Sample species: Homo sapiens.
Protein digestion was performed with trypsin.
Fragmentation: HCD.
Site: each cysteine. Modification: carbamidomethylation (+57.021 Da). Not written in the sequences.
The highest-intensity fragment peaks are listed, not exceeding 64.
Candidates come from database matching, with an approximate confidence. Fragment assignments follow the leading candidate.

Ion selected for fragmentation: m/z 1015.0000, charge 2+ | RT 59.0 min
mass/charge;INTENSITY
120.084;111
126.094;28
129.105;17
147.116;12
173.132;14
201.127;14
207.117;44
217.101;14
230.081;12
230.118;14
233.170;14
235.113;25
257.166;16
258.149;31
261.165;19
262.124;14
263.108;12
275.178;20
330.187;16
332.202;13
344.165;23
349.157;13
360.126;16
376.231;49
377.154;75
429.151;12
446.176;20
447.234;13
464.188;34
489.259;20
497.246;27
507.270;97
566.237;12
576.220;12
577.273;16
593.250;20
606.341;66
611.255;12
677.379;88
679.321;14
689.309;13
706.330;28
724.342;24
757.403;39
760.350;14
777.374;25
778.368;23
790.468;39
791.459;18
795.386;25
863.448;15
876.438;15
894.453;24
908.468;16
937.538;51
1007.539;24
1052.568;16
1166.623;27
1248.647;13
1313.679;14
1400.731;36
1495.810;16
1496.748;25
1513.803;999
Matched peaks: 147.12 y1+; 275.18 y2+; 507.27 y4+; 606.34 y5+; 677.38 y6+; 790.47 y7+; 937.54 y8+; 1052.57 y9+; 1313.68 y11+; 1513.80 y13+; 757.40 y13++; 230.08 b2+; 863.45 b8+; 129.11 y1-H2O+; 257.17 y2-H2O+; 258.15 y2-NH3+; 489.26 y4-H2O+; 120.08 immonium F
Best hit: [+43.0058]-EGTGKISFNDFLAVMTQK (prob. 90%)
Elemental formula: C89H141N23O29S; Monoisotopic mass: 2027.9986 Da; Error: -6.5 ppm; Intensity explained: 63%; Source protein: Centrin-1 (CETN1, Q12798); Precursor neutral mass: 2027.985 Da